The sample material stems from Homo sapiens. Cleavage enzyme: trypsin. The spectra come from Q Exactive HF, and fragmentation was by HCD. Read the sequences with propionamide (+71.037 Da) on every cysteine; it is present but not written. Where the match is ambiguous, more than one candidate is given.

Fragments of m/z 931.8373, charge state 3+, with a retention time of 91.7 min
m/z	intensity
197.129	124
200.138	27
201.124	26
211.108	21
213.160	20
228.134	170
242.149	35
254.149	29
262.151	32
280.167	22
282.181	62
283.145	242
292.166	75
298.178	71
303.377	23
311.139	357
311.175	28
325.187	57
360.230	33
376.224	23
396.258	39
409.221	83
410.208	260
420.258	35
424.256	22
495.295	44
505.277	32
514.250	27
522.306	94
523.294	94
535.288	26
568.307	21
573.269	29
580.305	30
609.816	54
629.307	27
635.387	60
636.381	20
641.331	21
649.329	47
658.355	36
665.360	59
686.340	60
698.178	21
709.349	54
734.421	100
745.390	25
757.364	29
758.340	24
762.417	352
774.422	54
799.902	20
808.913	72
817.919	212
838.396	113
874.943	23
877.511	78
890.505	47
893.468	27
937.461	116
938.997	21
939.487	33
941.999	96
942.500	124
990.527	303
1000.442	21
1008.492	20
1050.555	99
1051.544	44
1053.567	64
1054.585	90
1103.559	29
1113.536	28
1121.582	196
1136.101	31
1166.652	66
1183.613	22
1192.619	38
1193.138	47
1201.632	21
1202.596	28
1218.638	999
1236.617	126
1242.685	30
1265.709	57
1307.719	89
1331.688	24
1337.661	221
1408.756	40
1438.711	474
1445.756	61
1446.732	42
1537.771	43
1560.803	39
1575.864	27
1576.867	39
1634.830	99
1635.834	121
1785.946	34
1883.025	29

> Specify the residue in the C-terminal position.
Arginine [R].

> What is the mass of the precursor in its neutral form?
Applying (m/z − 1.00728) × 3 yields 2792.490 Da.

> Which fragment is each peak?
int(NI-CO)	200.138
int(VL)	213.160
int(NI)	228.134
int(IPA)	282.181
a2	283.145
int(YK)	292.166
b2	311.139
int(NIP)	325.187
int(FVL)	360.230
int(VLY)	376.224
b3	410.208
int(KPPP)	420.258
a4	495.295
b4-H2O	505.277
b4	523.294
int(PPPKD)	535.288
int(PKDNI)	568.307
y4	580.305
y10 2+	609.816
int(PPPKDN)	649.329
int(PPKDNI)	665.360
y5	709.349
y6	838.396
y15 2+	893.468
y7	937.461
y16 2+	941.999
y16 2+ M+1	942.500
y17 2+	990.527
y8	1050.555
y18 2+	1054.585
y9-H2O	1103.559
y9	1121.582
y19 2+	1136.101
y10-NH3	1201.632
y10	1218.638
b11-NH3	1331.688
y12	1445.756
y13	1560.803
b13	1575.864
b13 M+1	1576.867
y15	1785.946
y16	1883.025

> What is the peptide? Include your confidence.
{"YFVLYKPPPKDNIPALVEEYLER": "99%"}

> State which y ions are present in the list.
y4, y5, y6, y7, y8, y9, y10, y12, y13, y15, y16, y17, y18 and y19.

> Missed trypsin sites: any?
Number missed: 1, directly after K10.